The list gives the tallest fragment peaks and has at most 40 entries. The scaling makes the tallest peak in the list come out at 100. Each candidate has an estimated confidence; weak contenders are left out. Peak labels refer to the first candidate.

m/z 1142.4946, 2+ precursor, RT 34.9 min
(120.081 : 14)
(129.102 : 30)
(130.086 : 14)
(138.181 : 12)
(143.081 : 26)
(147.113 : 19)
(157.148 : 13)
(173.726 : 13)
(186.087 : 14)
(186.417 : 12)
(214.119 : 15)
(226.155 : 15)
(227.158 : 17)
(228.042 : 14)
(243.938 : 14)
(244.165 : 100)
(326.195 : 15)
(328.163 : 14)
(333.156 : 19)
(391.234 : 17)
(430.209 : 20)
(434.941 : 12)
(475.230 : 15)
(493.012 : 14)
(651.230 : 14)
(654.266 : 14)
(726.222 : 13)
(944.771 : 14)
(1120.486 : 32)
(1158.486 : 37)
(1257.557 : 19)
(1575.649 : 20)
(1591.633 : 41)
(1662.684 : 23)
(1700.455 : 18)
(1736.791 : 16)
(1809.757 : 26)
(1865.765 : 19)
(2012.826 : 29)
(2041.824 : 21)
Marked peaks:
  120.08 F immonium
  129.10 y1-H2O
  130.09 y1-NH3
  143.08 b2
  147.11 y1
  186.09 internal-AN
  214.12 b3
  226.16 y2-H2O
  244.17 y2
  328.16 b4
  333.16 internal-ANF
  391.23 y3
  475.23 b5
  1158.49 y10
  1257.56 y11
  1575.65 y14
  1591.63 b15
  1662.68 y15
  1809.76 y16
Proposed peptide: AAANFFSASC[Carbamidomethyl]VPC[Carbamidomethyl]ADQSSFPK, carrying a sodium ion in place of a proton (+21.982 Da) at an undetermined site (0.90)
Protein match: Serotransferrin (TF, Q29443)
Location: 167-187

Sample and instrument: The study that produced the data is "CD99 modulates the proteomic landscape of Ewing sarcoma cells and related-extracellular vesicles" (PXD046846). The biological material was derived from Homo sapiens. Conditions of this sample: strain: TC-71; material: extracellular vesicles from cell culture medium; health: Ewing sarcoma; medium: IMDM with 10% vesicle-depleted fetal bovine serum; time: 24 h conditioning; extract: RIPA lysate, tryptic digest. Digestion was done with trypsin. Acquisition was done on Q Exactive.